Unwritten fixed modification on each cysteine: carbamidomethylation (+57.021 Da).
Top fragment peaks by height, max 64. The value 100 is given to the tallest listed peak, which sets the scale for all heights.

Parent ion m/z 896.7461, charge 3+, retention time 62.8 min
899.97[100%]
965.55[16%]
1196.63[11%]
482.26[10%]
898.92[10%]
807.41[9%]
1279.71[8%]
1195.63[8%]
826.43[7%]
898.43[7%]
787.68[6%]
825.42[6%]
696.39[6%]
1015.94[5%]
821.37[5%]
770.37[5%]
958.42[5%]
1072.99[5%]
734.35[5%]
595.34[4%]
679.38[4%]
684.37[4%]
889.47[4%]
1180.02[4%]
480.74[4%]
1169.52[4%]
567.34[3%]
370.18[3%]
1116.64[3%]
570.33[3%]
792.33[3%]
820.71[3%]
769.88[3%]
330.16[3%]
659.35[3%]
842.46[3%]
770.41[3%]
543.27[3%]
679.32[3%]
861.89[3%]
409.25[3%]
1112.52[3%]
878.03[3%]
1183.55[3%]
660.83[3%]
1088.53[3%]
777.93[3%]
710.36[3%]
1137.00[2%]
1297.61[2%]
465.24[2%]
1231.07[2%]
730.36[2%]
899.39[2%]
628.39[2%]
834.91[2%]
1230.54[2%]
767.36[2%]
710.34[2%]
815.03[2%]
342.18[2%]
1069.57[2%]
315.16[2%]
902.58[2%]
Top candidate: MVVSQIDGHMSGQMVEHLMNSVMK (60%)
Ion assignments: 958.42 [y17²⁺]; 1015.94 [y18²⁺]; 1088.53 [y9]; 1180.02 [y21²⁺]

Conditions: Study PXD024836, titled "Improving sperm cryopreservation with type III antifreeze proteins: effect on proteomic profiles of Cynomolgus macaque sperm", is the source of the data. Recorded for this sample: organism: Macaca fascicularis; material: sperm. For digestion, trypsin was used. Instrument for these spectra: timsTOF Pro.